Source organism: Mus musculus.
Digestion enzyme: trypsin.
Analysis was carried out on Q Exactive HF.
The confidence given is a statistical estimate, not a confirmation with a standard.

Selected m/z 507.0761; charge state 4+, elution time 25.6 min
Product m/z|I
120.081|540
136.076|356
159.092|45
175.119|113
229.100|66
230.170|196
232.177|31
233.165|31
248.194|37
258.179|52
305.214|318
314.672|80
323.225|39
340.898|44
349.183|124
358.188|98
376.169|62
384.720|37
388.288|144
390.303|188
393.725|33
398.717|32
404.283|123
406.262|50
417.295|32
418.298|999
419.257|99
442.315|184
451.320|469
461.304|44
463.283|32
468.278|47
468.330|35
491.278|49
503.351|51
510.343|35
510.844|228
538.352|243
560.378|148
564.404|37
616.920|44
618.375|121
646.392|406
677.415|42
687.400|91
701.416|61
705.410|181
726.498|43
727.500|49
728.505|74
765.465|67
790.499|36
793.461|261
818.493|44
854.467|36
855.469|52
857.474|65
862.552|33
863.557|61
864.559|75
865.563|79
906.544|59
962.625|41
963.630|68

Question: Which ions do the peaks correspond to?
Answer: 451.320 y1 +K(+304.21), 442.315 y2²⁺ +K(+304.21), 510.844 y3²⁺ +H, 340.898 y3³⁺, 560.378 y4²⁺ +V, 616.920 y5²⁺ +I, 418.298 b1 +(+304.21)-I, 646.392 b3 +PM, 793.461 b4 +F, 906.544 b5 +I, 390.303 a1, 765.465 a4, 229.100 internal-PM, 376.169 internal-PMF, 120.081 imm. F, 305.214 whole tag

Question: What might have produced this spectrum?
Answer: (+304.21)-IPMFIVHK(+304.21)K(+304.21)
P(correct): 99%

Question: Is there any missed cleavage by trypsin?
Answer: After K8; 1 in total.

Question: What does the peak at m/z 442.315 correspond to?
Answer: The signal at m/z 442.315 is annotated y2²⁺: the last 2 residues (KK), charge 2+.

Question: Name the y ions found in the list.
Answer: y1, y2, y3, y4 and y5.